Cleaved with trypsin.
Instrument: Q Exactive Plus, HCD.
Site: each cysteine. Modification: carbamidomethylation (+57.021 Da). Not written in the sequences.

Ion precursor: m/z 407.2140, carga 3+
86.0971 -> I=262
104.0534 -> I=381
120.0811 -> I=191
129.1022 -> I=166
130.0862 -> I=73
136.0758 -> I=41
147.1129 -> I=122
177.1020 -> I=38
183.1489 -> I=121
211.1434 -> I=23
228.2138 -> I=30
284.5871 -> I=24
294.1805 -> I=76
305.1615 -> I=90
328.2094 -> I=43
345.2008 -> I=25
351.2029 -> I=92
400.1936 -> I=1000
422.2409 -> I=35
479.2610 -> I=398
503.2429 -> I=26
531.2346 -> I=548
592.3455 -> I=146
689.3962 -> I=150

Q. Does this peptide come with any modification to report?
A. The answer is no.

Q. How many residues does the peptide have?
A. 12 residues.

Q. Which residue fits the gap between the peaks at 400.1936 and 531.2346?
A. The match is methionine (M): gap 131.0410, residue mass 131.0405.

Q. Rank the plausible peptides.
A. RGADMPLGAGFK
How sure: secure

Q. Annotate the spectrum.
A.
86.0971	Imm-L/I
104.0534	Imm-M
120.0811	Imm-F
129.1022	y1-18
130.0862	y1-17
147.1129	y1
183.1489	int PL-28
211.1434	int PL
294.1805	y2
345.2008	y7^2+
351.2029	y3
400.1936	b4
422.2409	y4
479.2610	y5
503.2429	a5
531.2346	b5
592.3455	y6
689.3962	y7

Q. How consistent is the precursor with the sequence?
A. Against the calculated m/z of 407.2133, the error is +1.8 ppm.

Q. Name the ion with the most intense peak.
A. It is b4 at m/z 400.1936: the first 4 residues (RGAD), charge 1+.